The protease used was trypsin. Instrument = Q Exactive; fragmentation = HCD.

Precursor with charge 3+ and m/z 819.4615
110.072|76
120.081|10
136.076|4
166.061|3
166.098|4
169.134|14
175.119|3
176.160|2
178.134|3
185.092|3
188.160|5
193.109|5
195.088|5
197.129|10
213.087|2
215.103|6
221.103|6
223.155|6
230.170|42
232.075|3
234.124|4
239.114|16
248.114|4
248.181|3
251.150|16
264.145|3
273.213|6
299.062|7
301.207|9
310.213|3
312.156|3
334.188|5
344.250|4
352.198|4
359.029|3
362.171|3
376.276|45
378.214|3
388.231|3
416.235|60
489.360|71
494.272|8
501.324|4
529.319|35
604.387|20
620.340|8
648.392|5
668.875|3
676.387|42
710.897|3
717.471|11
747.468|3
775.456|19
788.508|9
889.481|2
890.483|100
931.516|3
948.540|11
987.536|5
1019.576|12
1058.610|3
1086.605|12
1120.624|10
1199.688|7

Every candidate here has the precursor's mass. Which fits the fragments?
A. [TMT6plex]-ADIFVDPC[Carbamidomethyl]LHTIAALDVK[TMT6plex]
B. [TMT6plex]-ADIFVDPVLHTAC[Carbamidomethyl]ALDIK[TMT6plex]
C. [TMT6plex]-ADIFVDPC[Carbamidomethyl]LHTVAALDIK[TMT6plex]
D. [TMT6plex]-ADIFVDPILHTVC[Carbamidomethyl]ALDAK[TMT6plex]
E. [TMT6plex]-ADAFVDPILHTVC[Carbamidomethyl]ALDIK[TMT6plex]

Option: B; peptide: [TMT6plex]-ADIFVDPVLHTAC[Carbamidomethyl]ALDIK[TMT6plex]. Matching b and y ions: 8 for A, 18 for B, 12 for C, 8 for D and 8 for E.

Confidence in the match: firm
Peak assignments: immonium H 110.072, immonium F 120.081, internal PV-CO 169.134, internal DP-CO 185.092, internal PV 197.129, internal DP 213.087, internal VD 215.103, internal HT-H2O 221.103, internal LH-CO 223.155, intact tag 230.170, internal AC[Carbamidomethyl] 232.075, internal HT 239.114, internal LH 251.150, a1 273.213, b1 301.207, internal PVL 310.213, internal VDP 312.156, internal LHT-H2O 334.188, internal LHT 352.198, internal FVD 362.171, y1 376.276, b2 416.235, y2 489.360, a3 501.324, b3 529.319, y3 604.387, y9-H2O^2 620.340, a4 648.392, b10^2 668.875, b4 676.387, y4 717.471, b5 775.456, y5 788.508, b6 890.483, y6-NH3 931.516, y6 948.540, b7 987.536, y7 1019.576, a8 1058.610, b8 1086.605, y8 1120.624, b9 1199.688